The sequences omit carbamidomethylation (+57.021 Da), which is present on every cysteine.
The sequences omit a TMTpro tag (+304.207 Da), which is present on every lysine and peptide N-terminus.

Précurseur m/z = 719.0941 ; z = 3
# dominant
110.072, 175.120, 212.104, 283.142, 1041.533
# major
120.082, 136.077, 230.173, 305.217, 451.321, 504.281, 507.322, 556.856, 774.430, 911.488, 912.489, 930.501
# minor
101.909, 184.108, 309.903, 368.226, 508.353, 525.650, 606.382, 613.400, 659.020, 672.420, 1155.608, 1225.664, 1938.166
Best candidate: FKEVIPITDSELR (prob. 90%)
Modified residues: only the fixed ones
Molecular formula: C86[13C]14H165N19[15N]4O28
Error: +2.7 ppm
Intensity explained: 35%
Bonds covered: 5 of 12
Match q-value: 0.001
Residues the ladder does not order: F1-E3, P6-D9, S10-L12
Peak labels: 175.120 y1 | 120.082 imm. F | 912.489 y8-H2O | 507.322 b3++ | 556.856 b4++ | 930.501 y8 | 305.217 cleaved tag | 504.281 y4 | 613.400 b5++

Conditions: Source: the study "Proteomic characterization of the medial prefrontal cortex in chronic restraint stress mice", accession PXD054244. Sample origin: Mus musculus. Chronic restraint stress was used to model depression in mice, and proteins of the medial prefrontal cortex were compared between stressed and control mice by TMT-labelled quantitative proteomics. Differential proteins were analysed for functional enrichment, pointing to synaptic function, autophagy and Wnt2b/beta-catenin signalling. Conditions of this sample: material: medial prefrontal cortex. Enzyme: trypsin. The instrument used was Orbitrap Fusion Lumos.